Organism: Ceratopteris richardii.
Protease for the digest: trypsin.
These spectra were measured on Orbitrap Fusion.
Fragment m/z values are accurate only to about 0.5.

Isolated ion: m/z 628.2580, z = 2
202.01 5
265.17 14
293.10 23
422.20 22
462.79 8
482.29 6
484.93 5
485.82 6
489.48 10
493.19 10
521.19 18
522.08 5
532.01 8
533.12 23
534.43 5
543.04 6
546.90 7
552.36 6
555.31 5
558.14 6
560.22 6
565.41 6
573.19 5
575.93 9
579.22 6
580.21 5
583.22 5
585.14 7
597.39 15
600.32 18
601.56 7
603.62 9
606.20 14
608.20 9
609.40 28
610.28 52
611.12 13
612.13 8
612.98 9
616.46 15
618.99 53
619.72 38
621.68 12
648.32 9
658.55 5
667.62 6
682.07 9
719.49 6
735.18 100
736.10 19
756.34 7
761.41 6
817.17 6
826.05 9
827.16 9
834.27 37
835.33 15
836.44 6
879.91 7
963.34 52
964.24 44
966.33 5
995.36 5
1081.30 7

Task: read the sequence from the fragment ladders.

The neutral mass is 1254.501 Da for the 2+ precursor at m/z 628.2580.

For the y series, read from the C-terminus and start from water plus a proton (19.018):
y 533.12: +514.10 = an unread stretch
y 648.32: +115.20 = D
y 735.18: +86.86 = S
y 834.27: +99.09 = V
y 963.34: +129.07 = E
Last y -> MH+ (whole peptide): 292.17 = possibly E + Y (order not shown)

b fragments, read from the N-terminus, starting with one proton (1.007):
b2 293.10: +292.09 = possibly E + Y (order not shown)
b3 422.20: +129.10 = E
b4 521.19: +98.99 = V
b5 608.20: +87.01 = S
b 966.33: +358.13 = an unread stretch
b 1081.30: +114.97 = D
Remaining mass between the last b ion and MH+ - H2O: 156.20 = R

Given the precursor mass, the b ion at 966.33 and the y ion at 533.12 break bonds that are 242.93 apart: possibly D + K/Q, or E + N, or G + W, or R + S (order not shown)

That gives <292.09>EVSD<242.93>DR; these steps do not settle the rest.

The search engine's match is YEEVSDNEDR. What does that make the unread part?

292.09 Da is YE, whose residues add up to 292.106.
242.93 Da is NE, whose residues add up to 243.086.
Whole peptide: calculated 1254.500 Da, measured 1254.501.

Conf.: 99%
Ions assigned: a2 265.17; b2 293.10; b3 422.20; y8++ 482.29; a4 493.19; b4 521.19; b4 13C 522.08; y4 533.12; b5 608.20; parent-H2O++ 618.99; y5 648.32; y6 735.18; y6 13C 736.10; y7 834.27; y7 13C 835.33; y8 963.34; b8 966.33; b9 1081.30